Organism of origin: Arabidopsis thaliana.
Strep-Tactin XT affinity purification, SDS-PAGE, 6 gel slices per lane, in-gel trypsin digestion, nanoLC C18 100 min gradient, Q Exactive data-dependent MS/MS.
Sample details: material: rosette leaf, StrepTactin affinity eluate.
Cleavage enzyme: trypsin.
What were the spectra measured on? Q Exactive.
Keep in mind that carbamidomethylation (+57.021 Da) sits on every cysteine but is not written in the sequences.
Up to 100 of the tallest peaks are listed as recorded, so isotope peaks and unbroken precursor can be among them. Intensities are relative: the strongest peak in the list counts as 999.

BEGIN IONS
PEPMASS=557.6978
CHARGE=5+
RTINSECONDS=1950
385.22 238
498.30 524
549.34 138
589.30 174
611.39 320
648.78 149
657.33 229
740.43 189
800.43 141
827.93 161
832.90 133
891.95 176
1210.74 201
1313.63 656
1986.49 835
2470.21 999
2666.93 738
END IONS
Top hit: RDILLEYVQNVKPEFMEMFVKR
ID confidence: 0.90
Competing matches: -
Modifications: none
Monoisotopic mass: 2783.4503 Da
Share of listed intensity explained: 44%
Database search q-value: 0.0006
Residues whose order the peaks leave open: R1-I3, Y7-V8, N10-K12, P13-M18, F19-R22
Ions assigned: 1313.63 y10, 498.30 b4, 611.39 b5, 385.22 b3, 657.33 y10(2+), 740.43 b6, 891.95 y14(2+), 827.93 y13(2+), 549.34 y4